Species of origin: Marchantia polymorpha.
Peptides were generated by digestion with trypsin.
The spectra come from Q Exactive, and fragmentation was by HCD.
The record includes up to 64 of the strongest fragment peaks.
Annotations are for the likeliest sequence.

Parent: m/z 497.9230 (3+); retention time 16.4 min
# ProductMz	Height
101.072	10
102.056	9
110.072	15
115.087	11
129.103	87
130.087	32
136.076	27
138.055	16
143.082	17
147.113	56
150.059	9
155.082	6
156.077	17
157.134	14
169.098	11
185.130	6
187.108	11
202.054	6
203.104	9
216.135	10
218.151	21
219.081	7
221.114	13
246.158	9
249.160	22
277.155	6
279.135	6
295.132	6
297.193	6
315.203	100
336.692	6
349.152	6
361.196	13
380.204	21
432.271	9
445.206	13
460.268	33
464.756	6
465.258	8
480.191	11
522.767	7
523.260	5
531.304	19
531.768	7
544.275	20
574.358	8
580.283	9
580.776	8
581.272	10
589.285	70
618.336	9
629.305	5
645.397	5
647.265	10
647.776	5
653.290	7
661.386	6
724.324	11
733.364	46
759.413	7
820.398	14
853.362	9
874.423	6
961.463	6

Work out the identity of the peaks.
315.203: y3; 129.103: y1-H2O; 589.285: b11(2+); 147.113: y1; 733.364: b7; 460.268: b4; 130.087: y1-NH3; 218.151: y2; 380.204: y7(2+); 544.275: y5; 531.304: b5; 820.398: b8; 445.206: internal DSKN; 361.196: b3; 169.098: internal PA; 581.272: b11-NH3(2+) 13C; 216.135: internal SK; 432.271: a4; 580.283: b11-H2O(2+); 618.336: b6; 580.776: b11-NH3(2+); 522.767: b10-H2O(2+); 531.768: b10(2+); 874.423: y8; 961.463: y9; 336.692: y6(2+); 297.193: y3-H2O; 629.305: b12-NH3(2+); 523.260: b10-NH3(2+)

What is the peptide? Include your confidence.
RGFVASDSKNDPAK
Confidence: very strong, 99%

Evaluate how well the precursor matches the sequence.
The theoretical m/z is 497.9232, which gives an error of -0.4 ppm.